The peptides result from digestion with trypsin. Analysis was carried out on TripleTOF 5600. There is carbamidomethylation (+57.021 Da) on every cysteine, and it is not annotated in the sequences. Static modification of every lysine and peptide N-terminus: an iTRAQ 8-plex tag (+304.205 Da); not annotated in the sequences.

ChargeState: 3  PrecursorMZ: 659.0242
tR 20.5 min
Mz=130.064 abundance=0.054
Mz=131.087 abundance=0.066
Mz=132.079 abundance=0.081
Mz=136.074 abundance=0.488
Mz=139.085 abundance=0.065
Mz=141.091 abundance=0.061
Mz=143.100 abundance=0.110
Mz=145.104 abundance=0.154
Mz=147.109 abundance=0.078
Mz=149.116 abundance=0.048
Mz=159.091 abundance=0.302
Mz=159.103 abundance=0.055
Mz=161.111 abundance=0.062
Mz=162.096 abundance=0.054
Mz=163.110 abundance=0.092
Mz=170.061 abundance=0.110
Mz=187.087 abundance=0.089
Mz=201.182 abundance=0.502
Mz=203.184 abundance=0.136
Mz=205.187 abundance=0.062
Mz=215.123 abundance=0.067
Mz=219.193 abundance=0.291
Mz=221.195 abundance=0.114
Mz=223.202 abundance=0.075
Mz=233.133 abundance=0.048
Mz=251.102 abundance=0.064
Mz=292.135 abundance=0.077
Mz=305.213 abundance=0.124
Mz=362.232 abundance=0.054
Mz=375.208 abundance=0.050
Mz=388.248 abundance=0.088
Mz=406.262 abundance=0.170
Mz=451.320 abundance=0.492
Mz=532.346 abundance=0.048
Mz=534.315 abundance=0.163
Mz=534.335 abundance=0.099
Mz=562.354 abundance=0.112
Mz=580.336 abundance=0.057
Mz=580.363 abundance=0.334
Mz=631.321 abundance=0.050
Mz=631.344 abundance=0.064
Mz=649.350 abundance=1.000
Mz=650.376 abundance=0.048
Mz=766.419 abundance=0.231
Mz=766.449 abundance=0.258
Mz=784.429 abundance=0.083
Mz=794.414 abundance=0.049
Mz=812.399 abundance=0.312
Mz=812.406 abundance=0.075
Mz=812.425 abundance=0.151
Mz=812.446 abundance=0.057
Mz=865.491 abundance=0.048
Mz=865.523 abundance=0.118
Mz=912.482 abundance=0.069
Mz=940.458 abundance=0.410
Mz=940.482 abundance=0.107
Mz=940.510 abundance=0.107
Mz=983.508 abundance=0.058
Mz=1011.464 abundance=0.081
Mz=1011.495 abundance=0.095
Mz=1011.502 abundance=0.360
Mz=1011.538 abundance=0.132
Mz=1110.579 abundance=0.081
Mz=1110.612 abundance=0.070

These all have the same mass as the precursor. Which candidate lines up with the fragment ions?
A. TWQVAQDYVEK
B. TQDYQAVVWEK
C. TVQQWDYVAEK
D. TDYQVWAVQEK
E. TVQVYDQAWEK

TQDYQAVVWEK (B). Matched b and y ions stand at 3 for A, 11 for B, 3 for C, 4 for D and 4 for E.

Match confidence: 0.99
Matched peaks:
ion	m/z
y1	451.320
y2	580.363
y3	766.449
y4	865.523
b1	406.262
b2	534.315
b3	649.350
b4	812.406
b5	940.458
b6	1011.502
b7	1110.579
y2-18	562.354
y3-17(2+)	375.208
b3-18	631.344
b4-18	794.414
a5	912.482
a6	983.508
Imm-Y	136.074
Imm-W	159.091
intact tag	305.213